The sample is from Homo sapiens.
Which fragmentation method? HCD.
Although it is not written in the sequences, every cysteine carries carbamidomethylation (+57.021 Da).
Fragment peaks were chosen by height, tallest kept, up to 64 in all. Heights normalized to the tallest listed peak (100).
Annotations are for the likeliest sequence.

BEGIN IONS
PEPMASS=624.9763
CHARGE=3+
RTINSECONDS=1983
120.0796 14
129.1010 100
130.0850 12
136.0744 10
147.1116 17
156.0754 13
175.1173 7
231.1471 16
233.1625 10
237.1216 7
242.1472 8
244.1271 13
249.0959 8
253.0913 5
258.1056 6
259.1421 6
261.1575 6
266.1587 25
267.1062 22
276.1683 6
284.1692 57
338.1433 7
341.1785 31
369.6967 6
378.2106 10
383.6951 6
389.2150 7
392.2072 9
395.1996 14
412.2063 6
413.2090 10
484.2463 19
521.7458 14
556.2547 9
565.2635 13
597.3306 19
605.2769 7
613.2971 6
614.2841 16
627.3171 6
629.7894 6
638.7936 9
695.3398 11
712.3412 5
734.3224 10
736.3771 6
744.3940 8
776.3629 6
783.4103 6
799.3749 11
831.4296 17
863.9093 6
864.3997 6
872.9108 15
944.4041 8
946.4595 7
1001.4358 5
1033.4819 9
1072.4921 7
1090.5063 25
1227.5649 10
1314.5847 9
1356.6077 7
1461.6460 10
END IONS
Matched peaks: 129.1010 (y1-H2O), 284.1692 (y2), 266.1587 (y2-H2O), 1090.5063 (y10), 267.1062 (internal EH), 484.2463 (y4), 597.3306 (y5), 147.1116 (y1), 831.4296 (y7), 614.2841 (y11(2+)), 872.9108 (y15(2+)), 120.0796 (imm(F)), 395.1996 (y3-H2O), 521.7458 (b9(2+)), 565.2635 (b10(2+)), 130.0850 (y1-NH3), 799.3749 (y14(2+)), 695.3398 (b12(2+)), 233.1625 (internal FL-CO), 413.2090 (y3), 1227.5649 (y11), 734.3224 (y13-NH3(2+)), 556.2547 (b10-H2O(2+)), 1033.4819 (y9), 638.7936 (b11(2+)), 392.2072 (b6(2+)), 249.0959 (internal EH-H2O), 744.3940 (y6), 242.1472 (internal LQ), 946.4595 (y8), 605.2769 (y11-H2O(2+)), 1072.4921 (y10-H2O), 389.2150 (internal FLQ), 1356.6077 (y12), 338.1433 (internal AEH), 629.7894 (b11-H2O(2+)), 258.1056 (internal QE), 261.1575 (internal FL), 864.3997 (y15-NH3(2+)), 783.4103 (b6), 276.1683 (b2), 412.2063 (b7-NH3(2+)), 383.6951 (b6-NH3(2+)), 863.9093 (b15(2+)), 259.1421 (b2-NH3)
Hits:
#1 KFLQEHGSDSFLAEHK - high, 99%
PTMs: none
Formula: C84H125N23O26
Error: -5.1 ppm
Explained intensity: 78%
Backbone bonds with an ion: 14 of 15
From protein: Peptidyl-prolyl cis-trans isomerase FKBP3 (FKBP3, Q00688)
Position in protein: 27-42
Taxon: Homo sapiens
Measured neutral mass: 1871.907 Da